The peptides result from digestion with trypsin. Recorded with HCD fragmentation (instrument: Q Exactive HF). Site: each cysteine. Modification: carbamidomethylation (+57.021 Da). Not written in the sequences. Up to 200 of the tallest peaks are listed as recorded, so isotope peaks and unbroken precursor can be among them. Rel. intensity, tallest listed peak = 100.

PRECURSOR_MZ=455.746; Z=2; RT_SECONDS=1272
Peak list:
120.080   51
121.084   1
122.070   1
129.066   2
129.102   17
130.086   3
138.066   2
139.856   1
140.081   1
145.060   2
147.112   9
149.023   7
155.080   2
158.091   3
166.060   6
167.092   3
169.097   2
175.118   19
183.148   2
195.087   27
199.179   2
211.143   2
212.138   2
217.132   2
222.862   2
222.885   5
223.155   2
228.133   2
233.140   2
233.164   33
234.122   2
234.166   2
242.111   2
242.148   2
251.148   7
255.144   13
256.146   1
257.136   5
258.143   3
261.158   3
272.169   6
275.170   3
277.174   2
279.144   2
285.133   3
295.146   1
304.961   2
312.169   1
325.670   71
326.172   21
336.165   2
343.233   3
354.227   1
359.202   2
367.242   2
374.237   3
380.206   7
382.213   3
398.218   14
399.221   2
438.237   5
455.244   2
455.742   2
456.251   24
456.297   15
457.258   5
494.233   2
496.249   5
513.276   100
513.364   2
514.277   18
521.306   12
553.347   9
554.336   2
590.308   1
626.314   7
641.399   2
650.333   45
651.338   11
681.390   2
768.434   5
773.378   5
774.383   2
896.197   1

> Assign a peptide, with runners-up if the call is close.
FIHGPSPR
Chance of being right: 0.99

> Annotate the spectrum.
m/z 120.080: imm(F)
m/z 121.084: imm(F)+i
m/z 155.080: internal GP
m/z 158.091: y1-NH3
m/z 167.092: internal HG-CO
m/z 175.118: y1
m/z 195.087: internal HG
m/z 223.155: internal IH-CO
m/z 233.164: a2
m/z 234.166: a2+i
m/z 242.111: internal GPS
m/z 251.148: internal IH
m/z 255.144: y2-NH3
m/z 256.146: y2-NH3+i
m/z 261.158: b2
m/z 272.169: y2
m/z 325.670: y6^2
m/z 326.172: y6^2+i
m/z 359.202: y3
m/z 380.206: b3-H2O
m/z 382.213: y7^2
m/z 398.218: b3
m/z 399.221: b3+i
m/z 455.742: prec^2
m/z 496.249: y5-NH3
m/z 513.276: y5
m/z 514.277: y5+i
m/z 650.333: y6
m/z 651.338: y6+i

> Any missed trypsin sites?
No, none.

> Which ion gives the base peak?
m/z 513.276: y5, the last 5 residues (GPSPR), charge 1+.

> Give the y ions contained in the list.
y1, y2, y3, y5, y6 and y7.

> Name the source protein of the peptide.
Zinc finger CCCH domain-containing protein 13 (Zc3h13, E9Q784), residues 59 to 66.